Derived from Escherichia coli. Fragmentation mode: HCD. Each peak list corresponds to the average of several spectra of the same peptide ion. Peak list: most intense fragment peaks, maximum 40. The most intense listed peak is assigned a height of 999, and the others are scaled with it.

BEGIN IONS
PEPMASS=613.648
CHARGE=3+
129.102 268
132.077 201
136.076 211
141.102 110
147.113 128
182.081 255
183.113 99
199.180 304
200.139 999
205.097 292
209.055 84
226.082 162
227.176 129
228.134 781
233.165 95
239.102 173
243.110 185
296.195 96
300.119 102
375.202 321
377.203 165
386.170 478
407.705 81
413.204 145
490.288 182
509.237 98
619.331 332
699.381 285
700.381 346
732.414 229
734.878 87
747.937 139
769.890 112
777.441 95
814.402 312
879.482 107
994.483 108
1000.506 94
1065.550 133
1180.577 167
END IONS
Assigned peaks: {"y1 +K": 147.113, "y3 +TE": 377.203, "y4 +I": 490.288, "y5 +E": 619.331, "y6 +I": 732.414, "y7 +F": 879.482, "y9 +GE": 1065.550, "b2 +NQ": 243.110, "y1-H2O": 129.102, "b2-NH3": 226.082}
Best match: NQAFK(pam)NGEFIEITEK, 99%
Modifications: propionamide on K5; Chemical formula: C82H127N21O27; Calculated monoisotopic mass: 1837.9210 Da; Protein: Alkyl hydroperoxide reductase C (ahpC, P0AE08); Protein positions: 13-27; Taxon: Escherichia coli; Residues the ladder does not order: N1-Q2, A3-N6, G7-E8, T13-E14